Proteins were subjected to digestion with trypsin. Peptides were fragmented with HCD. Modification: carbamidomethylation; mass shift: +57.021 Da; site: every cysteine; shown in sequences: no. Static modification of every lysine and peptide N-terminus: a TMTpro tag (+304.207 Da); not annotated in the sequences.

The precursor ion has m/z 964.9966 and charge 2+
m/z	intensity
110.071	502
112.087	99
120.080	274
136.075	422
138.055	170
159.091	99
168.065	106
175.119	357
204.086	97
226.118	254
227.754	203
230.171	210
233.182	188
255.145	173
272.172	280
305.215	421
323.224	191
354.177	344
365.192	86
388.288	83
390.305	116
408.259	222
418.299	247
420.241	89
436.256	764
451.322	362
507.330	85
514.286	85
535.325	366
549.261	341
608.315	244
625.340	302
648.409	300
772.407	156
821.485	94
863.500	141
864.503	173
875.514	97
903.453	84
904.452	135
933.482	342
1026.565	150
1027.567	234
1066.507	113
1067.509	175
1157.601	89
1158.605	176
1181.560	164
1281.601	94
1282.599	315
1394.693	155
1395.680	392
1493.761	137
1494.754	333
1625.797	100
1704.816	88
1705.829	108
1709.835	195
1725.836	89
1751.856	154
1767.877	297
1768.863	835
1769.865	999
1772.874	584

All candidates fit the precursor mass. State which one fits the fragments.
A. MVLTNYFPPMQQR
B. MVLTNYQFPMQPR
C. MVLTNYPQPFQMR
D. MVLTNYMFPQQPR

D
Matched b and y ions by option: 11 for A, 12 for B, 11 for C and 15 for D.

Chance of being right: 0.90
Fragment ions: Imm-R-NH3 (112.087); Imm-F (120.080); Imm-Y (136.075); y1 (175.119); y2-NH3 (255.145); y2 (272.172); cleaved tag (305.215); internal PQQ (354.177); a1 (408.259); b1 (436.256); a2 (507.330); b2 (535.325); y5-NH3 (608.315); y5 (625.340); b3 (648.409); y6 (772.407); b5 (863.500); y7 (903.453); b6 (1026.565); y8 (1066.507); b7 (1157.601); y10 (1281.601); y11 (1394.693); y12 (1493.761)